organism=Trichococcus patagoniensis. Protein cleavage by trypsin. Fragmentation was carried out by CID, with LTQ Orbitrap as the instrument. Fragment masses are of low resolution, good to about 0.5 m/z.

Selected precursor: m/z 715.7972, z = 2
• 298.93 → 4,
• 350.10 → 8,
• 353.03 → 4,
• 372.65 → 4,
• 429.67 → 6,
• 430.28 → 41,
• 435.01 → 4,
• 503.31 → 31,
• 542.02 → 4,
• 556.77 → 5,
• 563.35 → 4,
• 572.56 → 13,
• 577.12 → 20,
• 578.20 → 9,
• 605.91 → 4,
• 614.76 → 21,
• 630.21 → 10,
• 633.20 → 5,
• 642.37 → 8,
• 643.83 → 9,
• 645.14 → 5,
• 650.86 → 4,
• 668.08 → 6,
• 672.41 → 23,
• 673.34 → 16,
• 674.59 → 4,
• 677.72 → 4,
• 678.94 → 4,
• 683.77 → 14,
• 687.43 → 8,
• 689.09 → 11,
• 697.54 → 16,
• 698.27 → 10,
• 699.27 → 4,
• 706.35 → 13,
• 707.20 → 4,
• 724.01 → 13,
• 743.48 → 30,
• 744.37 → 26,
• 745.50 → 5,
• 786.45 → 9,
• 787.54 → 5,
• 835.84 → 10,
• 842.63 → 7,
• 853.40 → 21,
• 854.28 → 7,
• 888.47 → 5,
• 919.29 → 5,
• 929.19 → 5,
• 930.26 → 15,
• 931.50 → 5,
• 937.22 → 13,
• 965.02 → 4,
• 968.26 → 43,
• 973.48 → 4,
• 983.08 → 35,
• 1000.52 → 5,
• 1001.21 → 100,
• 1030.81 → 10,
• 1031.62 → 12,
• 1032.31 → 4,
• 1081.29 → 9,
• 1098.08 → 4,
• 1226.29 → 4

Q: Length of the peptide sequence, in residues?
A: It contains 12 residues.

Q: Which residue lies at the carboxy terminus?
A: The residue is glutamate (E).

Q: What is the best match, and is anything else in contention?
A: {"SDM[+15.9949]IDEFM[+15.9949]PKGE": 0.99}

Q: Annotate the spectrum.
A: {"1001.21": "b8", "968.26": "y8", "430.28": "y4", "983.08": "b8-H2O", "672.41": "y11(2+)", "614.76": "y10(2+)", "853.40": "y7", "577.12": "y5", "724.01": "y6", "689.09": "b6-H2O", "1081.29": "y9", "350.10": "b3", "435.01": "a4", "1226.29": "b10"}

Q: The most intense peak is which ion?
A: What appears at m/z 1001.21 is b8, namely the first 8 residues (SDMIDEFM), charge 1+.

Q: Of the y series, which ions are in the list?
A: y4, y5, y6, y7, y8, y9, y10 and y11.

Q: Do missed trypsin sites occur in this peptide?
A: 1, namely after K10.